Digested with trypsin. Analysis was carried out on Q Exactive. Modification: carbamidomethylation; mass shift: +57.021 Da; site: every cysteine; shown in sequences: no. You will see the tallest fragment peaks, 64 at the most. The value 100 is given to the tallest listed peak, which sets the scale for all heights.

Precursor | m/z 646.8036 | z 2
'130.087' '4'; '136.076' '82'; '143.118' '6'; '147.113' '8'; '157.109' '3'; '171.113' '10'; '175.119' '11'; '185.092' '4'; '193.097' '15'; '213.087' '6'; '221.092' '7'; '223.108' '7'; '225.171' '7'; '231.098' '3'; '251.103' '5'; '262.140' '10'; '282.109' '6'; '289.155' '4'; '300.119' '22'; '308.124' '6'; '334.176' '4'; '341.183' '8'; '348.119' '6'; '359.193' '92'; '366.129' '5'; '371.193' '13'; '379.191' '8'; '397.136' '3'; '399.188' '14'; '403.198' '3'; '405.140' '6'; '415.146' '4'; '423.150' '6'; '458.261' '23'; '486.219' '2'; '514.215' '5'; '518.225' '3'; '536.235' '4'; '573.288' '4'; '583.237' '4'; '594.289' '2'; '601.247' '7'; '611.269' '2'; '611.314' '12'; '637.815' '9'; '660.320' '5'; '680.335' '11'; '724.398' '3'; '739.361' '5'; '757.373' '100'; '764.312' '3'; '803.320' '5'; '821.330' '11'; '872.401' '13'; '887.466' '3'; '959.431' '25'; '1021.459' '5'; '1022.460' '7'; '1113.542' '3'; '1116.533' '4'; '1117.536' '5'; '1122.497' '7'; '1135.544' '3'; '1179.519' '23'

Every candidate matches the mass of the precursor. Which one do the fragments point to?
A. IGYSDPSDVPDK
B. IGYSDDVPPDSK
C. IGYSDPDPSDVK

Best fit: A

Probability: 99%
Fragment matches:
ion	m/z
y1-NH3	130.09
Y immonium	136.08
a2	143.12
y1	147.11
b2	171.11
internal PS	185.09
internal GY-CO	193.10
internal DP	213.09
internal GY	221.09
internal YS-CO	223.11
internal YS	251.10
y2	262.14
internal SDP-H2O	282.11
internal SDP	300.12
internal GYS	308.12
b3	334.18
y3-H2O	341.18
internal YSD-H2O	348.12
y3	359.19
internal YSD	366.13
y7 2+	379.19
internal PSDV	399.19
b4-H2O	403.20
internal DPSD	415.15
internal GYSD	423.15
y4	458.26
b5-H2O	518.23
b5	536.24
y5	573.29
internal PSDVPD	611.27
y6	660.32
y7-H2O	739.36
y7	757.37
y8	872.40
y9	959.43
y10	1122.50
y11	1179.52
Probably mixed in: RLPEDLYNDR [z=2] - y1 175.12, b5 611.31, y5 680.34, b6 724.40, b7 887.47, y8 1021.46, b9 1116.53